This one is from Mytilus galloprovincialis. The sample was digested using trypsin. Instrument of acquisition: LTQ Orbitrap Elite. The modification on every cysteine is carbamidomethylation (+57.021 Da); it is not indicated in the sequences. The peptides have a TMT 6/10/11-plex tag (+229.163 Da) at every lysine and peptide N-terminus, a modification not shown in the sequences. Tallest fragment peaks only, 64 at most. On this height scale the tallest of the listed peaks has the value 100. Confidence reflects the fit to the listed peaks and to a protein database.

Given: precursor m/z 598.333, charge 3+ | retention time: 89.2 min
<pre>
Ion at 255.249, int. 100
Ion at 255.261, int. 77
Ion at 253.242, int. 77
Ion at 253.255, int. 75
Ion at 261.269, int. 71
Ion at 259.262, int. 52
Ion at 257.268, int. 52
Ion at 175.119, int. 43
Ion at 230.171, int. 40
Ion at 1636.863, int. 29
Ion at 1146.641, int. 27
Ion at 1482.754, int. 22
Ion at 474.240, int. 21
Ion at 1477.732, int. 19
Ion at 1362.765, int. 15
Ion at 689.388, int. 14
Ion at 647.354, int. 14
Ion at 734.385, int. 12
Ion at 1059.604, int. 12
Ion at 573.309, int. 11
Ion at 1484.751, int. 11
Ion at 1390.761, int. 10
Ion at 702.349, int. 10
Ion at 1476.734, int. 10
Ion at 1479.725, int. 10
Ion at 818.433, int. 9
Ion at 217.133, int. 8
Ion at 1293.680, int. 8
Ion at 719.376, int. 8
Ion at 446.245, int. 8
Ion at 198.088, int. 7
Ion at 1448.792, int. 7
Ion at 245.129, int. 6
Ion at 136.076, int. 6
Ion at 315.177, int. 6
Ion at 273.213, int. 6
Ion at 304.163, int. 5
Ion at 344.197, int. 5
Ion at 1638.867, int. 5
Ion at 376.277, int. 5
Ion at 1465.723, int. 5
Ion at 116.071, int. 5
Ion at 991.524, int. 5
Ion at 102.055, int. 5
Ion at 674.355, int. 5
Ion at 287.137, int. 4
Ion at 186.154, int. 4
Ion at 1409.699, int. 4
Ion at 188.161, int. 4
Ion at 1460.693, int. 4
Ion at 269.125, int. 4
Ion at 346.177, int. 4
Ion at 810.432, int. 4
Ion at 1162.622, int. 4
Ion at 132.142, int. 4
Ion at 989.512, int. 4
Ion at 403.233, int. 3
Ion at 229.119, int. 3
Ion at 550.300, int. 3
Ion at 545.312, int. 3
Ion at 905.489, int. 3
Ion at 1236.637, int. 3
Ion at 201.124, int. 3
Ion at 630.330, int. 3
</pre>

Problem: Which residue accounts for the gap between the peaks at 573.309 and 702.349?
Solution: A gap of 129.040 fits glutamate (E), residue mass 129.043.

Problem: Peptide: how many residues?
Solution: 11 residues in total.

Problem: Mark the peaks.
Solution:
- y1 +R, 175.119
- y2 +E, 304.163
- y3 +V, 403.233
- y4 +F, 550.300
- y5 +P, 647.354
- y6 +S, 734.385
- y10, 1448.792
- b2 +DE, 474.240
- b3 +V, 573.309
- b4 +E, 702.349
- b5 +K, 1059.604
- b6 +S, 1146.641
- b8 +PF, 1390.761
- y2-NH3, 287.137
- y5-NH3, 630.330
- y5-H2O 2+, 315.177
- a2, 446.245
- a3, 545.312
- a4, 674.355
- a8, 1362.765
- imm E, 102.055
- intact tag, 230.171

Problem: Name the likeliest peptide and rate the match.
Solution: DEVEKSPFVER (near certain, 99%)

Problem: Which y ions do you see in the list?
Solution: y1, y2, y3, y4, y5, y6 and y10.

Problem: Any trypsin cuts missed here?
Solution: Yes, 1; the enzyme did not cut after K5.